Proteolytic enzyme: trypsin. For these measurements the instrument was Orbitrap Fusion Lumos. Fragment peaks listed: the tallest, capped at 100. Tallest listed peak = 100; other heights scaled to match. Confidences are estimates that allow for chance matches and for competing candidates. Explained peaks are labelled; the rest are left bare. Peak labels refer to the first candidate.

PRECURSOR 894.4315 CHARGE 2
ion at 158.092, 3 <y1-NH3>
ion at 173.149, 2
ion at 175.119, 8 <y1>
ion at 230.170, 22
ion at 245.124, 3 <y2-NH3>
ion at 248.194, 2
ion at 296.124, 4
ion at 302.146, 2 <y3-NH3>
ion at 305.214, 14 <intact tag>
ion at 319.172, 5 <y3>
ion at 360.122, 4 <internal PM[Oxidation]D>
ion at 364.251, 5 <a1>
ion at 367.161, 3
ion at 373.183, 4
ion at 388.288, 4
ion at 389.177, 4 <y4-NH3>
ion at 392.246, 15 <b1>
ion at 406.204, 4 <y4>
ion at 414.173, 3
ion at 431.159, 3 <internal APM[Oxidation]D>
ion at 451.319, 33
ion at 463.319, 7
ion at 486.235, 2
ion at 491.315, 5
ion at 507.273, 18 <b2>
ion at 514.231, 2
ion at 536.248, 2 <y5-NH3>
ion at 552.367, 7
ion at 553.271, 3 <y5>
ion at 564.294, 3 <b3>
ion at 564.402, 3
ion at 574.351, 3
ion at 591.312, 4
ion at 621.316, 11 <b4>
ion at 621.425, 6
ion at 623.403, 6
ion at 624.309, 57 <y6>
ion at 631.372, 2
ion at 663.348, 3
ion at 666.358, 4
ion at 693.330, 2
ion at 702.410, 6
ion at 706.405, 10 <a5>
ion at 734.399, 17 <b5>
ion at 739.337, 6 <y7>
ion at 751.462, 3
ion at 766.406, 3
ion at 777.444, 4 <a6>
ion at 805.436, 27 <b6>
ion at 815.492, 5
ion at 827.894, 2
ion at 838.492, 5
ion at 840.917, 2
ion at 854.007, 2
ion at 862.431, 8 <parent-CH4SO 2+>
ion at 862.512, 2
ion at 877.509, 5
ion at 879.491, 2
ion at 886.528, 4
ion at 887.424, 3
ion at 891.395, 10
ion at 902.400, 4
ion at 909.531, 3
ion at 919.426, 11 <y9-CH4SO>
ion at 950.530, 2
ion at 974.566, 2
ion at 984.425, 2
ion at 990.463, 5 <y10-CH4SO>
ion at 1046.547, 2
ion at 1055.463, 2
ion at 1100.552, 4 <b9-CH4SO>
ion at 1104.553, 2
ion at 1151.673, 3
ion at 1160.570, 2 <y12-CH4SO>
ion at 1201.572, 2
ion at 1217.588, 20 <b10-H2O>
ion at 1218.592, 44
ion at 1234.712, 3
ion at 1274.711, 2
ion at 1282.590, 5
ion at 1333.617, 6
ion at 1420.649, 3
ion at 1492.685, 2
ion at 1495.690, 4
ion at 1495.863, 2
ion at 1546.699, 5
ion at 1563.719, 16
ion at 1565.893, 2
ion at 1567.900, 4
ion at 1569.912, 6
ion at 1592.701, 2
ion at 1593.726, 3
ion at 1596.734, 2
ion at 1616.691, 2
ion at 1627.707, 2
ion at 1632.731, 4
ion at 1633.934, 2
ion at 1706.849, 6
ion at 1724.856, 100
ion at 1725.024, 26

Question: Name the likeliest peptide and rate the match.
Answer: {"[TMTpro]-SDGGLAPM[Oxidation]DAFSGSR": "near certain"}

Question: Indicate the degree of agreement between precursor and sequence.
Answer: The calculated value is m/z 894.4313, and the resulting error is +0.2 ppm.

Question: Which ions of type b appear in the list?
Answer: b1, b2, b3, b4, b5 and b6.

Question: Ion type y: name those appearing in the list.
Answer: y1, y3, y4, y5, y6 and y7.

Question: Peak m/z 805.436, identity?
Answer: That's b6 at m/z 805.436, in other words the first 6 residues (SDGGLA), charge 1+.